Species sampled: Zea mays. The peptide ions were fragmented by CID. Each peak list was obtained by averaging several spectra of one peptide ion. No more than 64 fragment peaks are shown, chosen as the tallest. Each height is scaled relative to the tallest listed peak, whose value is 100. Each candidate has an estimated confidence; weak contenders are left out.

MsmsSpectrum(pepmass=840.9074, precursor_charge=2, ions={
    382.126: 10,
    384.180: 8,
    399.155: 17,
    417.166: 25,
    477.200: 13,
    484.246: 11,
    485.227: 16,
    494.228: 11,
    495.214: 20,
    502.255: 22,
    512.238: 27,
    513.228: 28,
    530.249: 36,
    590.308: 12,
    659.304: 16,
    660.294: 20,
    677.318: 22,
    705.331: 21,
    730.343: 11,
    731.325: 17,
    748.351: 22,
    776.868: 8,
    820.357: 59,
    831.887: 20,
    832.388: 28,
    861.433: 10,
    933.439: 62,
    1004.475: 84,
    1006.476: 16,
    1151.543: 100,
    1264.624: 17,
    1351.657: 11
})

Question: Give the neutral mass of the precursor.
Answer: 1679.800 Da; that is (m/z − 1.00728) times 2.

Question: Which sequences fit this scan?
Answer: GASNSIFALDDEQVSK (confidence 99%)

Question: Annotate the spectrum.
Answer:
* 590.308 = y5
* 705.331 = y6 +D
* 820.357 = y7 +D
* 933.439 = y8 +L
* 1004.475 = y9 +A
* 1151.543 = y10 +F
* 1264.624 = y11 +I
* 1351.657 = y12 +S
* 776.868 = y14++ +SN
* 417.166 = b5
* 530.249 = b6 +I
* 677.318 = b7 +F
* 748.351 = b8 +A
* 861.433 = b9 +L
* 494.228 = y9-NH3++
* 399.155 = b5-H2O
* 512.238 = b6-H2O
* 513.228 = b6-NH3
* 659.304 = b7-H2O
* 660.294 = b7-NH3
* 730.343 = b8-H2O
* 731.325 = b8-NH3
* 502.255 = a6
* 831.887 = precursor-H2O++
* 832.388 = precursor-NH3++

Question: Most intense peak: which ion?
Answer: For m/z 1151.543, the assignment is y10: the last 10 residues (FALDDEQVSK), charge 1+.

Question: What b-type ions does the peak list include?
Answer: b5, b6, b7, b8 and b9.

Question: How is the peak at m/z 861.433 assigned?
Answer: At m/z 861.433: b9, corresponding to the first 9 residues (GASNSIFAL), charge 1+.